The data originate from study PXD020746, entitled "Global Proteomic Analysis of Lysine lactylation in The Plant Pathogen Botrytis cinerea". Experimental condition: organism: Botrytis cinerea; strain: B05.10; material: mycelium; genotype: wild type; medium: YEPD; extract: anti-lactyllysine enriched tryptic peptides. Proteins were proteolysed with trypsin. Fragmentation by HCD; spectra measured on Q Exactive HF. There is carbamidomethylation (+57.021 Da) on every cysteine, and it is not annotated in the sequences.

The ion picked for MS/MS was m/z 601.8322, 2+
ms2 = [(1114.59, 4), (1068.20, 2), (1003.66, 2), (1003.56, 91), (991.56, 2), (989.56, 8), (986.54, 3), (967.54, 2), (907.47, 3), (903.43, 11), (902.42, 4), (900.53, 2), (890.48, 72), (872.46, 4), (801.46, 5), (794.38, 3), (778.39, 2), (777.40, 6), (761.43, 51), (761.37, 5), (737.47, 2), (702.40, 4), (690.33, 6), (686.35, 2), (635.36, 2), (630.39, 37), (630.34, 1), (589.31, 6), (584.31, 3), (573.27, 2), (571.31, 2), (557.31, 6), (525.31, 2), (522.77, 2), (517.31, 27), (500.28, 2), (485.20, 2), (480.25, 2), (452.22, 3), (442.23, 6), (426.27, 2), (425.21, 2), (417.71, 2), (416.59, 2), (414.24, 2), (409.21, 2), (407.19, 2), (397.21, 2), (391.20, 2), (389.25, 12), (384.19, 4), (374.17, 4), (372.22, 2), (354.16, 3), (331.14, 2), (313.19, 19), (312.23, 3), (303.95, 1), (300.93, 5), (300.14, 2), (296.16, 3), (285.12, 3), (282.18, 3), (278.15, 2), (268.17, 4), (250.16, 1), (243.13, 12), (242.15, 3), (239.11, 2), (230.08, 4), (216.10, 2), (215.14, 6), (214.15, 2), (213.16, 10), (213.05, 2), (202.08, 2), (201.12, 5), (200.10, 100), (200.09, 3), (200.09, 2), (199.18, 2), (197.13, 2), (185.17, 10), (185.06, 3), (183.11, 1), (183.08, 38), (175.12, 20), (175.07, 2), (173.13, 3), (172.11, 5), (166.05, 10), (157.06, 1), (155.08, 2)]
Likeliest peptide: AQLEMLQK[+86.0368]R (high)
Modifications: hydroxyisobutyrylation on K8 | Elemental formula: C51H91N15O16S | Precursor mass error: +0.8 ppm | Matched intensity: 72% | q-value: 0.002 | Residues the ladder does not order: A1-Q2
Fragment matches:
a2	172.11
y1	175.12
b2-NH3	183.08
b2	200.10
internal-QL-CO	214.15
internal-LE-CO	215.14
internal-QL	242.15
internal-LE	243.13
b3-NH3	296.16
b3	313.19
y2-NH3	372.22
internal-LEM	374.17
y2	389.25
a4	414.24
b4-NH3	425.21
b4	442.23
y3-NH3	500.28
y3	517.31
y8-H2O²⁺	557.31
b5	573.27
y4	630.39
b6	686.35
y5	761.43
y6-H2O	872.46
y6	890.48
y7-NH3	986.54
y7	1003.56
y8-NH3	1114.59